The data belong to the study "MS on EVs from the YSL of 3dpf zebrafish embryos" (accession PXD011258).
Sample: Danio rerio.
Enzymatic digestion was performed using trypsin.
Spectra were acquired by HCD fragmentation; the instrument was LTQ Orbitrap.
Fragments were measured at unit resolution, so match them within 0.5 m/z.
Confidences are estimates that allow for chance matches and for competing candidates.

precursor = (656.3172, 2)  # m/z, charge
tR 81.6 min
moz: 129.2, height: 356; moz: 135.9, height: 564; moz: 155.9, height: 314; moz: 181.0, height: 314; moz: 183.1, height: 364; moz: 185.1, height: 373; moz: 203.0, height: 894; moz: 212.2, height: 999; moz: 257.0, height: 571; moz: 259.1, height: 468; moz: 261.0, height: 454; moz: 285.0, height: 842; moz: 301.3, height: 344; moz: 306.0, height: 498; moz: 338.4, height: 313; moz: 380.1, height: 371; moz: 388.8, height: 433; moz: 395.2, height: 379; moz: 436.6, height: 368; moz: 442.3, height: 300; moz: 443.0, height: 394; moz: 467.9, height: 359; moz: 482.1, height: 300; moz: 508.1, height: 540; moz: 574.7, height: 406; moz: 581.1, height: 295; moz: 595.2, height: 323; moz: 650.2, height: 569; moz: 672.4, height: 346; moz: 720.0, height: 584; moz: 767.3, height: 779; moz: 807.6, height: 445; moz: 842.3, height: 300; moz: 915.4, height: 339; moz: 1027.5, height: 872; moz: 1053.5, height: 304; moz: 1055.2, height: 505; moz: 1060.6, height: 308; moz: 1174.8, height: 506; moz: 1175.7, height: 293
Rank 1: HFLFWNEYR
How sure: confident, 98%
Chemical formula: C65H82N16O14
Precursor mass error: +0.2 ppm
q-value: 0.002
Protein match: Prolow-density lipoprotein receptor-related protein 1 isoform X1 (lrp1aa, A0AC58GRC7)
Protein positions: 763-771
Neutral mass: 1310.620 Da
Stretches of unproven order: L3-F4, N6-E7, Y8-R9
What each peak is: immonium Y at 135.9 | a2+ at 257.0 | b2+ at 285.0 | y2+ at 338.4 | b3-H2O+ at 380.1 | y4+ at 581.1 | y5+ at 767.3 | y7+ at 1027.5 | y8+ at 1174.8 | y8+ 13C at 1175.7